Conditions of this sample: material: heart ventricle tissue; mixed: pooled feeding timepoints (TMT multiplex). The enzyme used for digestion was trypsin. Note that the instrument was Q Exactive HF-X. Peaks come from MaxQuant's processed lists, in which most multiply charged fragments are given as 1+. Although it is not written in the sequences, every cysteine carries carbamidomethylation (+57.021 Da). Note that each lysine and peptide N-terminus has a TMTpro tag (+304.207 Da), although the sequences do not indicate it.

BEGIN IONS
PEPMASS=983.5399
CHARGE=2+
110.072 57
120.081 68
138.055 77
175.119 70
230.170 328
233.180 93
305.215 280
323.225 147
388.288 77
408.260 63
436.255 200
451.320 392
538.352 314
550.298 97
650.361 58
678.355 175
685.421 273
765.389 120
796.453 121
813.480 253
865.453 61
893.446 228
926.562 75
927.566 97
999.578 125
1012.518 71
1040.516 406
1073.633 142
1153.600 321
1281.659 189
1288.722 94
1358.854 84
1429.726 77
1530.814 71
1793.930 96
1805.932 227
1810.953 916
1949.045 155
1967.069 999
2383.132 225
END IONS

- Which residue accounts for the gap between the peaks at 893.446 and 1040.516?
  The gap is 147.070, which matches phenylalanine (F), residue mass 147.068.

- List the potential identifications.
  MNQSQFIQFSK, probability 0.99

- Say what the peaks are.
  b_6 at 1040.52, y_1 at 451.32, b_7 at 1153.60, y_2 at 538.35, tag ion at 305.22, y_3 at 685.42, y_4 at 813.48, b_5 at 893.45, b_1 at 436.26, b_8 at 1281.66, b_3 at 678.36, y_6 at 1073.63, y_4-17 at 796.45, b_4 at 765.39, b_2 at 550.30, y_8 at 1288.72, y_5 at 926.56, a_6 at 1012.52, y_10 at 1530.81, immonium F at 120.08, a_1 at 408.26, a_5 at 865.45, a_3 at 650.36

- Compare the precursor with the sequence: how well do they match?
  From the calculated m/z, 983.5392, an error of +0.7 ppm follows.

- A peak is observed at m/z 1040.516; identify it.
  m/z 1040.516 is due to b_6, that is, the first 6 residues (MNQSQF), charge 1+.